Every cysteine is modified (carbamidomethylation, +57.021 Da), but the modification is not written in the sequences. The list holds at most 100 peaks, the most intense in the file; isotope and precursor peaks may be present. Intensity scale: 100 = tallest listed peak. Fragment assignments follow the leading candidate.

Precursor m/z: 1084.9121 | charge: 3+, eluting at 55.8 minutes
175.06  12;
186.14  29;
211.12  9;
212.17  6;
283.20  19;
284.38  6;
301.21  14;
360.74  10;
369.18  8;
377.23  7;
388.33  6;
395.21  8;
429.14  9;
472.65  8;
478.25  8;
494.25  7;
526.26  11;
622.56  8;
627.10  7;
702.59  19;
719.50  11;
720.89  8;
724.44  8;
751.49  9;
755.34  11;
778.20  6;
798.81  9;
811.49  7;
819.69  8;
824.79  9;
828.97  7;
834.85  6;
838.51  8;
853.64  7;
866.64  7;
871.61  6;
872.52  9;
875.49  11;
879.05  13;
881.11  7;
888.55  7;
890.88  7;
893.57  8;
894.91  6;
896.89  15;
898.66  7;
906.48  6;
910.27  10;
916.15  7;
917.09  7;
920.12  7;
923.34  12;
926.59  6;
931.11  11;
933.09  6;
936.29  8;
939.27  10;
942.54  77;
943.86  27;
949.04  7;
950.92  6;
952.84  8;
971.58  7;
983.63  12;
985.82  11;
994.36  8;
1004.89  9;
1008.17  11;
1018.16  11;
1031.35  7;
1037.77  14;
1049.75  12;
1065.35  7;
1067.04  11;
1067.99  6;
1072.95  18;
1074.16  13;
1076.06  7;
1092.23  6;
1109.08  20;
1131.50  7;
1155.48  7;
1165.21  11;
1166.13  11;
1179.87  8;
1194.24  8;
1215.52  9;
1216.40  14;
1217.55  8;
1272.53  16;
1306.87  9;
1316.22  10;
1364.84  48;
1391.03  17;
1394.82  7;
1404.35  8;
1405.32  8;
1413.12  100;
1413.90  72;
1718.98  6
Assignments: 175.06 = y(1); 622.56 = y(5); 719.50 = y(6); 866.64 = y(16)^2; 943.86 = y(18)^2; 994.36 = y(19)^2; 1109.08 = y(22)^2; 1165.21 = y(23)^2; 1272.53 = y(25)^2; 910.27 = y(27)^3; 1413.12 = y(28)^2; 942.54 = y(28)^3; 301.21 = b(4); 429.14 = b(5); 526.26 = b(6); 1179.87 = b(13); 939.27 = b(20)^2; 702.59 = y(6)-NH3; 283.20 = b(4)-H2O; 1037.77 = b(11) or y(20)^2
Top candidate: GADGKPPSLTLAASTPGPEETLTAATVPPPPRR - 99%
Modifications: none
Formula: C142H234N40O47
Theoretical neutral mass: 3251.7150 Da
Bond coverage: 14 of 32
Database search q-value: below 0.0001
Protein match: Protein PRRC2A (Prrc2a, Q7TSC1)
Location: 1265-1297
Organism: Mus musculus
Order taken from the database: G1-G4, P7-S8, L9-T10, P16-G17, P18-E20, T21-V27, P29-R32

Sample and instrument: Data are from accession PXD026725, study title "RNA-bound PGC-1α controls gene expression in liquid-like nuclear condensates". The material is from Mus musculus. Digestion: trypsin. MS2 resolution: low (0.5 m/z tolerance).